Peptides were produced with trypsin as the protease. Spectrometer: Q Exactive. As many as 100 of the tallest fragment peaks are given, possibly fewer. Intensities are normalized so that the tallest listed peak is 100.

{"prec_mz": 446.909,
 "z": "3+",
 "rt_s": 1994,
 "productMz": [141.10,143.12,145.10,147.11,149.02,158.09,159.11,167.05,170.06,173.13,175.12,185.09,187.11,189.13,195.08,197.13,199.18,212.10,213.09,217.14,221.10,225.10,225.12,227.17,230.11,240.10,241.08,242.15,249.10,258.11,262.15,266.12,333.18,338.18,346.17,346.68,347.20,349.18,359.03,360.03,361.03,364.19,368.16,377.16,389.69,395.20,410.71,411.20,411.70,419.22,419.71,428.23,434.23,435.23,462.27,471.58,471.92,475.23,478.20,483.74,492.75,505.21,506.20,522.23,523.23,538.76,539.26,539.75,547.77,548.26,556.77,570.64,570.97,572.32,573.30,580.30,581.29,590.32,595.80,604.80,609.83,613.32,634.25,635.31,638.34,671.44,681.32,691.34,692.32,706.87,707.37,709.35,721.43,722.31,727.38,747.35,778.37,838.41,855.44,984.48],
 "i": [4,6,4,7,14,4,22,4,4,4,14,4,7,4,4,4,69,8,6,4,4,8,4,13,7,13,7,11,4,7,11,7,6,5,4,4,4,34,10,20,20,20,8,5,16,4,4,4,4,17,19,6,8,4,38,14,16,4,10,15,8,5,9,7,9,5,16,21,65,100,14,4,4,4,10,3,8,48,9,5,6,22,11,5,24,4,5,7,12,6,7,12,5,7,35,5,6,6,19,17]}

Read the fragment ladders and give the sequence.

The precursor ion at m/z 446.909 carries charge 3+, so its neutral mass is 1337.705 Da.

Start at 19.018 (water plus a proton) and follow the y series from the C-terminus:
y1 175.12: +156.10 = R
y2 262.15: +87.03 = S
y3 349.18: +87.03 = S
y4 462.27: +113.09 = L/I
y5 590.32: +128.05 = Q
y6 727.38: +137.06 = H
y7 855.44: +128.06 = Q
y8 984.48: +129.04 = E
Mass difference, last y ion to MH+: 354.23 = a gap that this step does not resolve

So far the sequence reads <354.23>EQHQLSSR, with masses in place of the unread parts. Any L could be I.

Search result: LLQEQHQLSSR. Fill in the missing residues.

The gap of 354.23 is LLQ, calculated 354.227.
The whole peptide comes to 1337.705 Da, against 1337.705 measured.

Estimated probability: 99%
Interpreted peaks: y1 +R at 175.12, y2 +S at 262.15, y3 +S at 349.18, y4 +L at 462.27, y5 +Q at 590.32, y6 +H at 727.38, y6++ at 364.19, y7 +Q at 855.44, y7++ at 428.23, y8 +E at 984.48, y8++ at 492.75, y9++ +Q at 556.77, y10++ +L at 613.32, b2 +LL at 227.17, y1-NH3 at 158.09, y5-H2O at 572.32, y7-NH3 at 838.41, y7-H2O++ at 419.22, y7-NH3++ at 419.71, y8-H2O++ at 483.74, y9-H2O++ at 547.77, y9-NH3++ at 548.26, y10-NH3++ at 604.80, a2 at 199.18, internal QE-CO at 230.11, internal QE-H2O at 240.10, internal LQ at 242.15, internal QE at 258.11, internal QH at 266.12, internal QEQH at 523.23